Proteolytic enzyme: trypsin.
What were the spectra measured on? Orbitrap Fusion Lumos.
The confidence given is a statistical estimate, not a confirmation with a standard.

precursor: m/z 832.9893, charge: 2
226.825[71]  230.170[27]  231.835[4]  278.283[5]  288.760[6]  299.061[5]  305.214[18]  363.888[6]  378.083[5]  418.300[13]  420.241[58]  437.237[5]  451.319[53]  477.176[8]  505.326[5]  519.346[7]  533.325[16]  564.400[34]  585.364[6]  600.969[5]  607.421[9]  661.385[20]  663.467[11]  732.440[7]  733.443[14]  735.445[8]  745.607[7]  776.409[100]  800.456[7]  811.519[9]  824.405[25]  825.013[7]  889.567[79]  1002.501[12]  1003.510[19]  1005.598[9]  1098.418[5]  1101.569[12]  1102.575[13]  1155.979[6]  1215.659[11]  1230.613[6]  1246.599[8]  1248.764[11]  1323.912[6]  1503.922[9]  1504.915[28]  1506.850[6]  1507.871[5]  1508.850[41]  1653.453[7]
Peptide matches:
  (+304.21)-DIQDPEVIK(+304.21) (confidence 0.99)
Molecular formula: C62[13C]14H127N13[15N]4O23 | Mass error: -0.1 ppm | Share of listed intensity explained: 49% | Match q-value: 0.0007 | Precursor neutral mass: 1663.964 Da | Order taken from the database: P5-E6
Peak assignments: y1 at 451.32, y2 at 564.40, y3 at 663.47, y5 at 889.57, b1 at 420.24, b2 at 533.33, b3 at 661.39, b4 at 776.41, b6 at 1002.50, b7 at 1101.57, a2 at 505.33, cleaved tag at 305.21, b7+i at 1102.58